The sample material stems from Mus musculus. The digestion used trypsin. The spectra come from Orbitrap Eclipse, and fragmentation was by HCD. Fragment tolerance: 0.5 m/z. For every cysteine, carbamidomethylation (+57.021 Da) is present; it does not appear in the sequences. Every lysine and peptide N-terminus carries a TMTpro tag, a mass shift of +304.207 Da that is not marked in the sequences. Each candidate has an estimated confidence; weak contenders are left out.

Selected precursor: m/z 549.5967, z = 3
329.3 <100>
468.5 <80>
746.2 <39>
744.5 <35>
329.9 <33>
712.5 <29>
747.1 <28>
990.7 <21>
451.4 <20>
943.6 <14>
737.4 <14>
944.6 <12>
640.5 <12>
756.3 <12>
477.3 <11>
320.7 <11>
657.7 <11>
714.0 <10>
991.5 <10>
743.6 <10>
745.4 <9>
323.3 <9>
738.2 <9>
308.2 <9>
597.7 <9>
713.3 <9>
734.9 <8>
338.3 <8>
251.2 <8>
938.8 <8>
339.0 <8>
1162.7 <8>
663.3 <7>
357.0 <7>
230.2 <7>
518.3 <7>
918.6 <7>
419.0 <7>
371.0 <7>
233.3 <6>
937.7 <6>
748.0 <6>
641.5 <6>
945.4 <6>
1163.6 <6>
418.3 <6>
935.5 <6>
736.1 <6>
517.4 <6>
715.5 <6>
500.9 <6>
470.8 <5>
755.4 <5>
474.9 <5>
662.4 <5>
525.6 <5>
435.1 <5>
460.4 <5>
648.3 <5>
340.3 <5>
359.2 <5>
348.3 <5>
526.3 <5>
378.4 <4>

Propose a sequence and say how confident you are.
YEDYDYRYR (confidence 95%)

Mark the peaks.
y2	338.3
y4	657.7
y4^2+	329.3
y6	935.5
b2	597.7
b3	712.5
b5	990.7
y4-NH3	640.5
b1 or y6^2+	468.5
y4-NH3 13C	641.5
b3 13C	713.3
b5 13C	991.5

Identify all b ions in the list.
b2, b3 and b5.

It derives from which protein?
Transformer-2 protein homolog alpha (Tra2a, E9QP00), residues 249 to 257.